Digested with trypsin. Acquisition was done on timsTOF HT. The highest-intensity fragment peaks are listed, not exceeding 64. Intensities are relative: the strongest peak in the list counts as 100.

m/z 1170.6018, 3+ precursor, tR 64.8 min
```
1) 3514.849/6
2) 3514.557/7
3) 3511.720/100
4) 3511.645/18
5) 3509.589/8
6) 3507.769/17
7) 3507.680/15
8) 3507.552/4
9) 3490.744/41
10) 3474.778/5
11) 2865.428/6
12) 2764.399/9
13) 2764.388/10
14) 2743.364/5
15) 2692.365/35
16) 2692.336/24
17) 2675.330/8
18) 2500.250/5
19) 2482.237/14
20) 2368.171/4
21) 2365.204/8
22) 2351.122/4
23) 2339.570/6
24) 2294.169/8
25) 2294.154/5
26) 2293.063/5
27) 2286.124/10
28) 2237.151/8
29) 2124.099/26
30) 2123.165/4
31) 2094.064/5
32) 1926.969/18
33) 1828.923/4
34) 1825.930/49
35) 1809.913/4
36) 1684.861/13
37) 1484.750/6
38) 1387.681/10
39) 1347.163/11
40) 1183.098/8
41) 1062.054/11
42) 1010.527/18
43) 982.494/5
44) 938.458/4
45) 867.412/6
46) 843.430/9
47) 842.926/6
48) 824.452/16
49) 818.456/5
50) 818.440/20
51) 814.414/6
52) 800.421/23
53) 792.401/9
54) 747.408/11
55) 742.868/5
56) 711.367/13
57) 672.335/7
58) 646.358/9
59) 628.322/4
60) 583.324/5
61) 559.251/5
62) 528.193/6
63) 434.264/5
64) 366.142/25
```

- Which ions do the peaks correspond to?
  434.26 y4 | 711.37 y6 +NY | 824.45 y7 +L | 1010.53 y8 +W | 814.41 y14 2+ | 1825.93 y16 +PT | 1926.97 y17 +T | 1062.05 y19 2+ +PV | 2237.15 y20 +N | 2294.17 y21 +G | 2365.20 y22 +A | 1183.10 y22 2+ | 2692.34 y25 +PTE | 646.36 b6 | 747.41 b7 +T | 818.44 b8 +A | 1387.68 b14 | 1484.75 b15 +P | 1684.86 b17 +VT | 2286.12 b23 | 2500.25 b25 +TL | 2675.33 y25-NH3 | 800.42 b8-H2O | 2482.24 b25-H2O

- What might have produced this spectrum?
  - NITLGFTAPTEAGNPVTPTTSNTTLWLNYSSIK (99%)

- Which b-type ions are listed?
  b6, b7, b8, b14, b15, b17, b23 and b25.